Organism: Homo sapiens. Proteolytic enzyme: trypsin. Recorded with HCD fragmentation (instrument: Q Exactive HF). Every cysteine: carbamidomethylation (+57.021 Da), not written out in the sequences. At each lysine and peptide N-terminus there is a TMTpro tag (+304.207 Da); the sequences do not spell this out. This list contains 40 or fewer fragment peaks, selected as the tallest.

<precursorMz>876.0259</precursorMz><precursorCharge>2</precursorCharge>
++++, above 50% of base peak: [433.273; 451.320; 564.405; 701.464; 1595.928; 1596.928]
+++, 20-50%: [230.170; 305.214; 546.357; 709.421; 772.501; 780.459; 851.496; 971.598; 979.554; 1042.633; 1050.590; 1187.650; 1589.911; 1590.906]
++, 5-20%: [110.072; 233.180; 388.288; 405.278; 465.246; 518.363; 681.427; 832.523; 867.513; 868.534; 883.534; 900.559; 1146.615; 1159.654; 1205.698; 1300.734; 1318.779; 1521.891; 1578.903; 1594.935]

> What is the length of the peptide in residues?
Number of residues: 10.

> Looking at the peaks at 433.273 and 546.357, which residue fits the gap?
They sit 113.084 apart, and that matches leucine or isoleucine (L/I) (residue mass 113.084).

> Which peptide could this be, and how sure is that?
QLYAAQAHLK
Estimated probability: 99%

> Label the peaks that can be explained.
imm(H) 110.072
cleaved tag 305.214
a1 405.278
b1 433.273
y1 451.320
a2 518.363
b2 546.357
y2 564.405
a3 681.427
y3 701.464
b3 709.421
y4 772.501
b4 780.459
b5 851.496
precursor-NH3^2 867.513
y5-NH3 883.534
y5 900.559
y6 971.598
b6 979.554
y7 1042.633
b7 1050.590
a8 1159.654
b8 1187.650
y8 1205.698
b9 1300.734
y9 1318.779